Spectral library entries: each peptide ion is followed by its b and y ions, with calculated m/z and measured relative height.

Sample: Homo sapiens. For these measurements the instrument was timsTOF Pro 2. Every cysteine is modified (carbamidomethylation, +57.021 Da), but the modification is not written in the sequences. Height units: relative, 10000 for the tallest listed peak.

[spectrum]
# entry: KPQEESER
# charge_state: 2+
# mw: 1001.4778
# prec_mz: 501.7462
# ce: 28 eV
MZ	Intensity	label
226.155	8706	b2
304.162	6470	y2
354.214	5884	b3
520.236	4824	y4
649.279	6353	y5
777.337	4941	y6
874.390	10000	y7

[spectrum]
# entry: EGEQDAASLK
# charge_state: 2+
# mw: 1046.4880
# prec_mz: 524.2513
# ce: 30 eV
MZ	Intensity	label
260.197	1736	y2
316.114	4546	b3
347.229	10000	y3
418.266	2231	y4
489.303	6777	y5
559.199	3472	b5
604.330	6035	y6
732.389	6528	y7
861.431	909	y8
918.453	3555	y9

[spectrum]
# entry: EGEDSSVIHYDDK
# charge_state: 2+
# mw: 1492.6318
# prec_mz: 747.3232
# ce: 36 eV
MZ	Intensity	label
262.140	6621	y2
316.114	5493	b3
377.167	7607	y3
431.141	4365	b4
518.173	3240	b5
540.230	5493	y4
677.289	10000	y5
704.273	6621	b7
790.373	1549	y6
817.357	1691	b8
889.441	3662	y7
954.416	1831	b9
976.473	3662	y8
1063.505	3804	y9
1178.532	3662	y10
1347.534	1691	b12

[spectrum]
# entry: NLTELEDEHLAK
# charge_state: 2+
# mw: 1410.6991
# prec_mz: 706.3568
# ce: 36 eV
MZ	Intensity	label
228.134	5391	b2
329.182	3303	b3
331.234	6089	y3
458.225	9307	b4
468.293	10000	y4
571.309	4521	b5
597.336	3914	y5
700.351	5913	b6
712.362	9131	y6
841.405	8696	y7
954.489	6172	y8
1083.532	3826	y9
1184.579	4609	y10
1194.564	2522	b10

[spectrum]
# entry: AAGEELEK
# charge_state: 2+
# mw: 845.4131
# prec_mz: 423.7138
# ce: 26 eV
MZ	Intensity	label
276.155	5244	y2
389.239	2097	y3
518.282	2903	y4
647.325	3386	y5
704.346	10000	y6
775.383	4033	y7

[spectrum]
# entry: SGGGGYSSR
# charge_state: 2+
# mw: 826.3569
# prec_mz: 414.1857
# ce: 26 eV
MZ	Intensity	label
259.104	1898	b4
262.151	1627	y2
316.125	1187	b5
349.183	6172	y3
479.188	339	b6
512.246	6611	y4
569.268	5356	y5
626.289	6509	y6
683.311	10000	y7
740.332	2812	y8

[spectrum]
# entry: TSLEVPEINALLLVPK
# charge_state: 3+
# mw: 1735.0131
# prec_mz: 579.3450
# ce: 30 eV
MZ	Intensity	label
431.214	6387	b4
530.282	6665	b5
569.402	2778	y5
682.486	3057	y6
753.523	9165	y7
756.377	10000	b7
867.566	6387	y8